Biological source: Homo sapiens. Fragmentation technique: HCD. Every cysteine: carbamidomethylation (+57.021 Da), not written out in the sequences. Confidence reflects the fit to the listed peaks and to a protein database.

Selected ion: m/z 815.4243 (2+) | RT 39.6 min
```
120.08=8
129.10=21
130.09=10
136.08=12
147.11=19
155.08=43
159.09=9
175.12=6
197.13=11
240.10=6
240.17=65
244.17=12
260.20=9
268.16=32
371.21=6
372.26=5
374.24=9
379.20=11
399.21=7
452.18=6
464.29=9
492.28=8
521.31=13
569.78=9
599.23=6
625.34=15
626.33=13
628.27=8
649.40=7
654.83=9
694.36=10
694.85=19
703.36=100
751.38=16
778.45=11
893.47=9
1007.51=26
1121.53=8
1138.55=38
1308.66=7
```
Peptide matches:
- (-17.03)-QIPGIMNDEKFNLK 90%
Modified residues: cyclisation to pyroglutamate on the N-terminus; Monoisotopic mass: 1628.8232 Da; Error: +6.6 ppm; Cleavages seen: 12 of 13; Protein: Hepatitis A virus cellular receptor 2 (HAVCR2, Q8TDQ0); Residues: 113-126; Species: Homo sapiens; Observed mass: 1628.834 Da; Residues the ladder does not order: Q1-I2
Fragment ions:
```
120.08=8 [F immonium]
129.10=21 [y1-H2O]
130.09=10 [y1-NH3]
136.08=12 [none]
147.11=19 [y1]
155.08=43 [internal PG]
159.09=9 [none]
175.12=6 [none]
197.13=11 [a2]
240.10=6 [none]
240.17=65 [none]
244.17=12 [none]
260.20=9 [y2]
268.16=32 [internal IPG]
371.21=6 [none]
372.26=5 [none]
374.24=9 [y3]
379.20=11 [b4]
399.21=7 [internal PGIM]
452.18=6 [none]
464.29=9 [none]
492.28=8 [b5]
521.31=13 [y4]
569.78=9 [y9++]
599.23=6 [none]
625.34=15 [none]
626.33=13 [none]
628.27=8 [internal PGIMND]
649.40=7 [y5]
654.83=9 [y11++]
694.36=10 [y12-H2O++]
694.85=19 [y12-NH3++]
703.36=100 [y12++]
751.38=16 [y13-NH3++]
778.45=11 [y6]
893.47=9 [y7]
1007.51=26 [y8]
1121.53=8 [y9-NH3]
1138.55=38 [y9]
1308.66=7 [y11]
```